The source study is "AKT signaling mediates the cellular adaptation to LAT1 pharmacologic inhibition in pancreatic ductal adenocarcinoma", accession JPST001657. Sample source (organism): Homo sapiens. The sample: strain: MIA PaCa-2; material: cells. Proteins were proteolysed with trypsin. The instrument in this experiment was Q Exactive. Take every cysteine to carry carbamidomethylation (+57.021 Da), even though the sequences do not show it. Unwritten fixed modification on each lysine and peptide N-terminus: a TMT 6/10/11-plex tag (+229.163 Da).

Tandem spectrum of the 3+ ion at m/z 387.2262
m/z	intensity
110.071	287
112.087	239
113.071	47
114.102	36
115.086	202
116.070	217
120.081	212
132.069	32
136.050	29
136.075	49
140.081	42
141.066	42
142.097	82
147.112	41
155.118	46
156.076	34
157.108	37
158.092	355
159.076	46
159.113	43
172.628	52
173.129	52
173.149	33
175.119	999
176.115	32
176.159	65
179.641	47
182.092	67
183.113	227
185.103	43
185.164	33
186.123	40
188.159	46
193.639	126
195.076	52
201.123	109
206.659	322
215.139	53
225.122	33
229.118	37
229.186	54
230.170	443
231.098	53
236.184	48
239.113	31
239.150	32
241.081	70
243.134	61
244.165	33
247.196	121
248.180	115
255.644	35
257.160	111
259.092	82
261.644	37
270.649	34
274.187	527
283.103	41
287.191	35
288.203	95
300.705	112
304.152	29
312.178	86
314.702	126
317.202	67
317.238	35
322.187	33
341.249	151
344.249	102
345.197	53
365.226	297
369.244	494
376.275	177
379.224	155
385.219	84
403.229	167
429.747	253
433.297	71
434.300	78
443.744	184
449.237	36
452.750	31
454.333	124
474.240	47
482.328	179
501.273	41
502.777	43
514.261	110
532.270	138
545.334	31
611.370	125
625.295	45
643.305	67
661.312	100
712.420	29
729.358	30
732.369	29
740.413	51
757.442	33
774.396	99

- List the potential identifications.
  RLEEEVR, 0.99

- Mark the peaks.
  m/z 112.087: Imm-R-NH3
m/z 157.108: y1-H2O
m/z 158.092: y1-NH3
m/z 175.119: y1
m/z 193.639: b1^2+
m/z 230.170: tag ion
m/z 257.160: y2-NH3
m/z 274.187: y2
m/z 314.702: b3^2+
m/z 379.224: b4^2+
m/z 385.219: y3-H2O
m/z 403.229: y3
m/z 443.744: b5^2+
m/z 482.328: b2-NH3
m/z 514.261: y4-H2O
m/z 532.270: y4
m/z 611.370: b3-NH3
m/z 643.305: y5-H2O
m/z 661.312: y5
m/z 740.413: b4-NH3
m/z 757.442: b4
m/z 774.396: y6

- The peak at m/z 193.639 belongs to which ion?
  m/z 193.639 is due to b1^2+, that is, the first residue (R), charge 2+.

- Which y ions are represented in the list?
  y1, y2, y3, y4, y5 and y6.

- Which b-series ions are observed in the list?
  b1, b3, b4 and b5.